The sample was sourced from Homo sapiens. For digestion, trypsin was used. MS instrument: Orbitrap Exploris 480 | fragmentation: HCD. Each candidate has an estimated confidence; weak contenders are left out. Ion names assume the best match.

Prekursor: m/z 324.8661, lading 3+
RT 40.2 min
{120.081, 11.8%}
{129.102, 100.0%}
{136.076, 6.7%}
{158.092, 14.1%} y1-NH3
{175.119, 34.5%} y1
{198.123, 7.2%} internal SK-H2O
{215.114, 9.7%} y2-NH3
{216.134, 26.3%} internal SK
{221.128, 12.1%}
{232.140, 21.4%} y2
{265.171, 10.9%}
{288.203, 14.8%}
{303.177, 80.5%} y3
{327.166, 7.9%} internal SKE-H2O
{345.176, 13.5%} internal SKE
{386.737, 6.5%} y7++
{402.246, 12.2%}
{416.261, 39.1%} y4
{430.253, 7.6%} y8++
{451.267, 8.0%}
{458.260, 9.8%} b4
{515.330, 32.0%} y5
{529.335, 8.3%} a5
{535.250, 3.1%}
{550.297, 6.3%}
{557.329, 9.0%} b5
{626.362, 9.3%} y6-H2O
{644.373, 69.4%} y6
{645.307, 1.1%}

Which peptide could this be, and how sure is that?
1. ISKEVLAGR: high

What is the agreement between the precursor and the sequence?
Using the theoretical m/z of 324.8661, one obtains an error of +0.1 ppm.

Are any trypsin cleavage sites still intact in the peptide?
Cleavage did not occur after K3; the total is 1.

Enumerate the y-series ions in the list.
y1, y2, y3, y4, y5, y6, y7 and y8.

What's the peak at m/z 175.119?
m/z 175.119, ion y1, the last residue (R), charge 1+.